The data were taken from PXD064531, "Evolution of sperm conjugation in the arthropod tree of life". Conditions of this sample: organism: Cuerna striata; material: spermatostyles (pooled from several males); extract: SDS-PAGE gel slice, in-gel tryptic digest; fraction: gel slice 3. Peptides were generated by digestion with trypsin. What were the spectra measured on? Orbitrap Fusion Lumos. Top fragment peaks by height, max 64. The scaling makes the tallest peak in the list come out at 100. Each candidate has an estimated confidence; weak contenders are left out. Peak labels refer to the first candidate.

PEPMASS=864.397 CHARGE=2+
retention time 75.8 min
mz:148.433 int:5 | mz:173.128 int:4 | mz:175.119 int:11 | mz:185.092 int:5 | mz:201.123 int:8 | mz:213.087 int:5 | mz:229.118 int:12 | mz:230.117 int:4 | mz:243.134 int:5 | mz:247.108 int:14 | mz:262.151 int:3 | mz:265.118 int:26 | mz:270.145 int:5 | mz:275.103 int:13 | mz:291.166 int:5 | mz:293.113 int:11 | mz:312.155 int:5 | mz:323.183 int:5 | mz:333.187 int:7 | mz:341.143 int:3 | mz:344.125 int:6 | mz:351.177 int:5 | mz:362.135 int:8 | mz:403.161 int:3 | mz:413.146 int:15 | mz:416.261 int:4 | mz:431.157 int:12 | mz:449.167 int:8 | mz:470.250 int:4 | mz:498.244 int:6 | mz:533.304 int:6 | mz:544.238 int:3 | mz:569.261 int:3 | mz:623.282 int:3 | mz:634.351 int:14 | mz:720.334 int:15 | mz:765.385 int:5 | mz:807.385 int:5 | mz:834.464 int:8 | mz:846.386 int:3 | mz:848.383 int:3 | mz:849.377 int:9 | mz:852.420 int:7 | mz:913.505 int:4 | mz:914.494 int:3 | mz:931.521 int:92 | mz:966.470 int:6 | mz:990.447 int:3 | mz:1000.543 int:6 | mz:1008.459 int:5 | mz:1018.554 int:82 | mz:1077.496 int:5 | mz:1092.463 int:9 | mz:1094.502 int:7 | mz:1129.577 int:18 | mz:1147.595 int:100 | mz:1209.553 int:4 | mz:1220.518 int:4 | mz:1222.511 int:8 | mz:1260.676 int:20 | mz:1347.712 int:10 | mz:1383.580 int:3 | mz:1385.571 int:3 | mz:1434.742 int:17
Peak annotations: y3 = 291.166, a4 = 323.183, b4 = 351.177, a5 = 470.250, b5 = 498.244, y6 = 623.282, y7 = 720.334, b9-H2O = 990.447, b9 = 1008.459
Peptide: GGVHFFDTFPC(+57.02)TASGK
Confidence in the match: medium, 80%
Other contenders: something else, very low, 20%